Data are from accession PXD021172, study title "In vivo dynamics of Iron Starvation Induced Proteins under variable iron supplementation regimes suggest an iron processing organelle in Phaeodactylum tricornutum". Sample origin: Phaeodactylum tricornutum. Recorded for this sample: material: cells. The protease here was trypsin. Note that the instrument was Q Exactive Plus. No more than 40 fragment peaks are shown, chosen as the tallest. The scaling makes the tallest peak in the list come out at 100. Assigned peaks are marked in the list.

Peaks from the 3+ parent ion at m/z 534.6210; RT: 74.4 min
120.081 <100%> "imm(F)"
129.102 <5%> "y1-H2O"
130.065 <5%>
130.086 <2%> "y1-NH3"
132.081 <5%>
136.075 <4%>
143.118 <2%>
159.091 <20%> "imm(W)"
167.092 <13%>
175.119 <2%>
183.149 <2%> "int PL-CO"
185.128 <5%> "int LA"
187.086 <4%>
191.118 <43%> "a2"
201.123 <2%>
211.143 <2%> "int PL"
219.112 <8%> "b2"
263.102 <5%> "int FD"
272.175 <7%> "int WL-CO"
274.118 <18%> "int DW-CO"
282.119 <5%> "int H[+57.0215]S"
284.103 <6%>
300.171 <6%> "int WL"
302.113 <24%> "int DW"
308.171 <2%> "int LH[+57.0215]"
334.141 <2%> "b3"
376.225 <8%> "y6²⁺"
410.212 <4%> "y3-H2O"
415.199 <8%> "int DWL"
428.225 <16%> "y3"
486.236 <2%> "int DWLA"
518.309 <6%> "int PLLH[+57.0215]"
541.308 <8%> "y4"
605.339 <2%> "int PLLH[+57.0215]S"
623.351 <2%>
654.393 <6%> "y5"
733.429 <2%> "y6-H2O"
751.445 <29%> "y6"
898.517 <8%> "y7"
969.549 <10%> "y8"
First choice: AFDWLAFPLLH[+57.0215]SK [medium]
Measured neutral mass: 1600.841 Da